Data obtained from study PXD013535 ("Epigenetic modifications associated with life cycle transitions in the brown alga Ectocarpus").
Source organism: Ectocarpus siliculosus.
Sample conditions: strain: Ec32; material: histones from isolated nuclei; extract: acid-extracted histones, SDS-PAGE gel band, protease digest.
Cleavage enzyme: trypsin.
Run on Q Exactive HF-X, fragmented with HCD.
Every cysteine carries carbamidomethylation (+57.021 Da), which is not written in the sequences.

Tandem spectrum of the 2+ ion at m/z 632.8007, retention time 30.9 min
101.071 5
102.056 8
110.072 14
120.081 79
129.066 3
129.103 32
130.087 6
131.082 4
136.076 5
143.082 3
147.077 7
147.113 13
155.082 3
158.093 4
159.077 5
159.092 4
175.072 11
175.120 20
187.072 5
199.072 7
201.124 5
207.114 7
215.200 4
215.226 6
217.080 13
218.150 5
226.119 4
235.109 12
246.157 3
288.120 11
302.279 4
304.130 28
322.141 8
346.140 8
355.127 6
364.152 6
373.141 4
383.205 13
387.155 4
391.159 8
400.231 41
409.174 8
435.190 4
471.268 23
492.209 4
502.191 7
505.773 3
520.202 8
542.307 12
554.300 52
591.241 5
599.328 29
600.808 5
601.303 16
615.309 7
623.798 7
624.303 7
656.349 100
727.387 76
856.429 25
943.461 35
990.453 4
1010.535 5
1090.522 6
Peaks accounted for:
* 175.120 = y1
* 246.157 = y2
* 400.231 = y4
* 471.268 = y5
* 542.307 = y6
* 599.328 = y7
* 656.349 = y8
* 727.387 = y9
* 856.429 = y10
* 943.461 = y11
* 1090.522 = y12
* 175.072 = b2
* 322.141 = b3
* 409.174 = b4
* 158.093 = y1-NH3
* 383.205 = y4-NH3
* 304.130 = b3-H2O
* 391.159 = b4-H2O
* 520.202 = b5-H2O
* 591.241 = b6-H2O
* 147.077 = a2
* 623.798 = precursor-H2O 2+
* 101.071 = internal AG-CO
* 129.066 = internal AG
* 143.082 = internal AA
* 155.082 = internal PG
* 207.114 = internal SF-CO
* 226.119 = internal APG
* 235.109 = internal SF
* 288.120 = internal SEA
* 346.140 = internal FSE-H2O
* 364.152 = internal FSE
* 435.190 = internal FSEA
* 102.056 = E immonium
* 120.081 = F immonium
* 624.303 = precursor-H2O 2+ iso1
Sequence: SSFSEAGGAAPGAR
Reliability: confident
Modified residues: none; Formula: C52H81N17O20; Calculated mass: 1263.5844 Da; Precursor error: +2.0 ppm; Bonds covered: 11 of 13; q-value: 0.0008; Protein: 1,3-beta-glucan synthase (Esi_0193_0029, D7FPK0); Protein positions: 947-960; Order not fixed by the main ion series: P11-G12